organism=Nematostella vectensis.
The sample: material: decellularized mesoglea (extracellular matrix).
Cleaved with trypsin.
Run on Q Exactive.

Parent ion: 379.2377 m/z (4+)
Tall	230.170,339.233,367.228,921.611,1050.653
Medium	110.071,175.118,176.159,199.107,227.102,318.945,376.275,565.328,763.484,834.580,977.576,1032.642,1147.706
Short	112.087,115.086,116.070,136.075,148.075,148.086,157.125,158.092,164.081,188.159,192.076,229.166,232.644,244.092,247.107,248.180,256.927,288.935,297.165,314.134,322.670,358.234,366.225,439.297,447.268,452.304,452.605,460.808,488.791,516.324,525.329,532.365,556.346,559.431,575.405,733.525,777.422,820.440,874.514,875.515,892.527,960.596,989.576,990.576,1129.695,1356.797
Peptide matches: {"[TMT6plex]-HPESTK[TMT6plex]K[TMT6plex]": "secure, 99%"}
Elemental formula: C59[13C]12H119N14[15N]3O18 | Share of listed intensity explained: 71% | Cleavages seen: 6 of 6 | Measured neutral mass: 1512.922 Da
Ion assignments: 376.275 y1, 733.525 y2, 834.580 y3, 921.611 y4, 1050.653 y5, 1147.706 y6, 367.228 b1, 232.644 b2++, 297.165 b3++, 452.304 y4-H2O++, 1032.642 y5-H2O, 1129.695 y6-H2O, 339.233 a1, 565.328 a3, 199.107 PE-CO internal, 227.102 PE internal, 314.134 PES internal, 110.071 Imm-H, 230.170 cleaved tag